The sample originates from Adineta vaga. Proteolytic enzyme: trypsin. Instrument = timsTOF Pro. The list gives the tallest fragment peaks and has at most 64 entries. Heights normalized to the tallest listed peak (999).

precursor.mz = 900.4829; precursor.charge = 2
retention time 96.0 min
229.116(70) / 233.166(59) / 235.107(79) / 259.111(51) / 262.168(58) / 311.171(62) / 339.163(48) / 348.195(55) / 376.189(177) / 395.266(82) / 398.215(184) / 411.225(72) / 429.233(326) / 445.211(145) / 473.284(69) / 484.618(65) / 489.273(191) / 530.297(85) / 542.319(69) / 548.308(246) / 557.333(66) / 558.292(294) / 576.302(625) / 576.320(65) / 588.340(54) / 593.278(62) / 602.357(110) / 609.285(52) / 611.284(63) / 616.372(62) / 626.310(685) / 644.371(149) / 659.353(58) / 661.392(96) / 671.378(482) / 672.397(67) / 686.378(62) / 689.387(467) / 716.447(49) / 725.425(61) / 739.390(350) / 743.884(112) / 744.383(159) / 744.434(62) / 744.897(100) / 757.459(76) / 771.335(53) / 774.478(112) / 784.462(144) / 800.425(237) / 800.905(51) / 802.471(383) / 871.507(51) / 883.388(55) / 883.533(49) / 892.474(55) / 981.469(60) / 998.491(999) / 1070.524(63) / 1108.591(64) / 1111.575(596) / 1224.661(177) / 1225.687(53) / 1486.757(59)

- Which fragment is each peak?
  398.215 y3 +HNK
626.310 y5 +PM
739.390 y6 +L
998.491 y8 +VC[Carbamidomethyl]
1111.575 y9 +L
1224.661 y10 +L
1486.757 y12 +DF
743.884 y12++
800.425 y13++ +L
429.233 b4
576.302 b5 +F
689.387 b6 +L
802.471 b7 +L
609.285 y5-NH3
981.469 y8-NH3
411.225 b4-H2O
558.292 b5-H2O
671.378 b6-H2O
784.462 b7-H2O
883.533 b8-H2O
548.308 a5
661.392 a6
774.478 a7
229.116 internal LD
376.189 internal LDF
489.273 internal ILDF
744.383 y12++ M+1

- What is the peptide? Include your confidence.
  SILDFLLVC[Carbamidomethyl]LPMHNK
Confidence: confident, 99%
Alternatives: nothing close

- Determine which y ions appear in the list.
  y3, y5, y6, y8, y9, y10, y12 and y13.

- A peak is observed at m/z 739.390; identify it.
  m/z 739.390 is due to y6, that is, the last 6 residues (LPMHNK), charge 1+.

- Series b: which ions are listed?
  b4, b5, b6 and b7.

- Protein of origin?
  Uncharacterized protein (EDS130_LOCUS8129, A0A813XBP4, Adineta ricciae), residues 249 to 263; number of other genes with the same peptide: 9.